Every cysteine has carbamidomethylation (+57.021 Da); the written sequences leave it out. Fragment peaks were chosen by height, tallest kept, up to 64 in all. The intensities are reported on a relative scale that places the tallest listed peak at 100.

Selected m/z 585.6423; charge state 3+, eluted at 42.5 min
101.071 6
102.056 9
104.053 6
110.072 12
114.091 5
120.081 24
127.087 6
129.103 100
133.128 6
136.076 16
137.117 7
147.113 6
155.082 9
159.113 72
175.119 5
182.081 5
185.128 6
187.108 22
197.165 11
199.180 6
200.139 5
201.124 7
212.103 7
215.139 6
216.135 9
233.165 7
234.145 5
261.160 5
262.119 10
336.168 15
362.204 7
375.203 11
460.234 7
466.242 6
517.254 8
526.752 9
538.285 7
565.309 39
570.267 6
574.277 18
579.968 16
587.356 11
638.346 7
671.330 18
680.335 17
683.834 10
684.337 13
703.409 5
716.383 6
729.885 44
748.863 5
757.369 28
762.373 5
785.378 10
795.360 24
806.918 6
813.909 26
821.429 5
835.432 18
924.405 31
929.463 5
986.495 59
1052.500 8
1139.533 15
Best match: KLFNLSKEDDVRQY
Estimated confidence: 0.99
Not ruled out: none
Chemical formula: C78H123N21O25
Calculated monoisotopic mass: 1753.8999 Da
Precursor mass error: +2.9 ppm
Share of listed intensity explained: 35%
Protein's organism: Homo sapiens
Precursor neutral mass: 1753.905 Da
Residues whose order the peaks leave open: N4-L5, R12-Q13
Peak labels: 101.071 imm. Q, 102.056 imm. E, 120.081 imm. F, 136.076 imm. Y, 182.081 y1, 375.203 LFN internal, 466.242 y3, 526.752 y8^2, 565.309 y4, 570.267 y9^2, 579.968 prec-NH3^3, 680.335 y5, 683.834 y11^2, 684.337 y11^2 iso1, 703.409 b6, 757.369 y12^2, 795.360 y6, 813.909 y13^2, 924.405 y7, 1052.500 y8, 1139.533 y9

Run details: The sample is from Homo sapiens. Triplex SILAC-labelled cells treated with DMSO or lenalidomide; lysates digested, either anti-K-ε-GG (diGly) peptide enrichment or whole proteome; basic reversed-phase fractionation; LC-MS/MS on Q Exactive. Dissociation method: HCD.